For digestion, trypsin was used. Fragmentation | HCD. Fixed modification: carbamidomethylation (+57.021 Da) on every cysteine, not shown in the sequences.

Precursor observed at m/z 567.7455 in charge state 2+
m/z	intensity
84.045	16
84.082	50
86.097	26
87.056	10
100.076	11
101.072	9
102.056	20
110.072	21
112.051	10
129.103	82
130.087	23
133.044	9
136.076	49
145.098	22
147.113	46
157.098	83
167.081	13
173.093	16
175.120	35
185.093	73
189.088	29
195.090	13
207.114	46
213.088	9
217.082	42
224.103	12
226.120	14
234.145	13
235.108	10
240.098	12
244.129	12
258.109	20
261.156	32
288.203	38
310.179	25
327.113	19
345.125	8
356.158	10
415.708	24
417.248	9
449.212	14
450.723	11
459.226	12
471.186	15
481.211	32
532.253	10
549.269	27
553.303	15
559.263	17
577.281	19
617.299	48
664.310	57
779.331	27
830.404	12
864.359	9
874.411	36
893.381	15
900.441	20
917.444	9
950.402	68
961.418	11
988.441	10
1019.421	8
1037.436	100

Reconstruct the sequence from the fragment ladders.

The 2+ precursor ion, m/z 567.7455, has neutral mass 1133.476 Da.

Series: y; read from: C-terminus; start: water plus a proton (19.018):
y1 175.120: +156.102 = R
y2 288.203: +113.083 = L/I
y3 417.248: +129.045 = E
y4 577.281: +160.033 = C(+57.02)
y5 664.310: +87.029 = S
y6 779.331: +115.021 = D
y7 893.381: +114.050 = N
y8 950.402: +57.021 = G
y9 1037.436: +87.034 = S
From the last y ion up to MH+: 97.05 = P

b-ion series, N-terminus onward, starting at 1.007 (a proton):
b2 185.093: +184.086 = a gap consistent with P + S
b4 356.158: +171.065 = a gap consistent with G + N
b5 471.186: +115.028 = D

The spectrum matches PSGNDSCELR, whose calculated mass is 1133.477 Da. These steps cannot tell L from I.

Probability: 99%
Assigned peaks:
  84.045 immonium E-H2O
  86.097 immonium L/I
  87.056 immonium N
  102.056 immonium E
  133.044 immonium C(cam)
  157.098 a2
  167.081 b2-H2O
  175.120 y1
  185.093 b2
  224.103 b3-H2O
  288.203 y2
  356.158 b4
  417.248 y3
  471.186 b5
  559.263 y4-H2O
  577.281 y4
  664.310 y5
  779.331 y6
  893.381 y7
  950.402 y8
  1019.421 y9-H2O
  1037.436 y9